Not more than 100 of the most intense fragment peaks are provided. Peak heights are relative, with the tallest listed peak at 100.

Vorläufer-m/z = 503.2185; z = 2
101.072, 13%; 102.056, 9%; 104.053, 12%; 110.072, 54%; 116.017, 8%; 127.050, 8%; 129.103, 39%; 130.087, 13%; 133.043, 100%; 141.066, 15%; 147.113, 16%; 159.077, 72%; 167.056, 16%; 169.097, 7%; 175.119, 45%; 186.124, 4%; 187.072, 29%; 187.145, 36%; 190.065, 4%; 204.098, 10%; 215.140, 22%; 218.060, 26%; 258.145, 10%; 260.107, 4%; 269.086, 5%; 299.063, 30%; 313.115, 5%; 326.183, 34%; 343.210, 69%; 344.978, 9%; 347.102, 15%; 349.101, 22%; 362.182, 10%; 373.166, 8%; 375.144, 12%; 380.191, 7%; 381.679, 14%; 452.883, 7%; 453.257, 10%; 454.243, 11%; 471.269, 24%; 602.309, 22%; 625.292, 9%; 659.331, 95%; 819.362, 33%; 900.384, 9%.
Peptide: DAC[+57.0215]GMQPAR
Confidence: 99%
PTMs: carbamidomethylation on C3
Molecular formula: C38H64N14O14S2
Calculated mass: 1004.4168 Da
Precursor error: +5.6 ppm
Cleavages seen: 6 of 8
Precursor neutral mass: 1004.422 Da
Residues whose order the peaks leave open: D1-A2, P7-A8
Assignments:
175.119,y(1)
343.210,y(3)
471.269,y(4)
602.309,y(5)
659.331,y(6)
819.362,y(7)
187.072,b(2)
347.102,b(3)
326.183,y(3)-NH3
453.257,y(4)-H2O
454.243,y(4)-NH3
159.077,a(2)
169.097,internal PA
190.065,internal C[+57.0215]G-CO
218.060,internal C[+57.0215]G
260.107,internal MQ
349.101,internal C[+57.0215]GM
101.072,immonium Q
104.053,immonium M
133.043,immonium C(cam)

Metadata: Organism: Equus caballus. Conditions of this sample: material: synovial fluid; extract: ProteoMiner depleted. The digestion used trypsin. The instrument in this experiment was Q Exactive.